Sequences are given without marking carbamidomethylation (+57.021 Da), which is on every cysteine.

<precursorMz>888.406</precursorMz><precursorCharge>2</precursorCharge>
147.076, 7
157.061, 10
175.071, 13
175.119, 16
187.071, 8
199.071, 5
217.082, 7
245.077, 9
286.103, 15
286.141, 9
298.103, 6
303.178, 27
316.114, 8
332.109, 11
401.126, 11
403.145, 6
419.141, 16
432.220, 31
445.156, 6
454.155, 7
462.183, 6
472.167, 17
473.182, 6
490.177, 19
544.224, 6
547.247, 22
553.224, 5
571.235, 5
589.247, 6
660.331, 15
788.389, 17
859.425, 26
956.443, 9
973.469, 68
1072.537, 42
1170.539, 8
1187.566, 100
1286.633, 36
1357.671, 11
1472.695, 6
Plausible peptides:
1. SSEDAVDVNAQIDEQR (confidence 0.99)
Molecular formula: C70H114N22O32 | Backbone bonds with an ion: 14 of 15 | Neutral mass: 1774.797 Da
Peaks accounted for:
147.08,a2
157.06,b2-H2O
175.07,b2
175.12,y1
187.07,int(DA)
199.07,int(SE-H2O)
217.08,int(SE)
245.08,int(ED)
286.10,b3-H2O
286.14,int(DAV)
298.10,int(EDA-H2O)
303.18,y2
316.11,int(EDA)
332.11,int(SED)
401.13,b4-H2O
403.15,int(SEDA)
419.14,b4
432.22,y3
462.18,a5
472.17,b5-H2O
490.18,b5
547.25,y4
571.24,b6-H2O
589.25,b6
660.33,y5
788.39,y6
859.43,y7
956.44,y8-NH3
973.47,y8
1072.54,y9
1170.54,y10-NH3
1187.57,y10
1286.63,y11
1357.67,y12
1472.70,y13

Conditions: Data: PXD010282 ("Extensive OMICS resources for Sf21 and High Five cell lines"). The study's record names Spodoptera frugiperda and Trichoplusia ni. Sample details: strain: Sf21; material: cells; extract: tryptic peptides, high pH reversed-phase prefractionated; method: MaxQuant Andromeda peak list, HCD FTMS. The proteins underwent trypsin digestion. Fragments with a clear isotope pattern were recalculated as singly charged ions.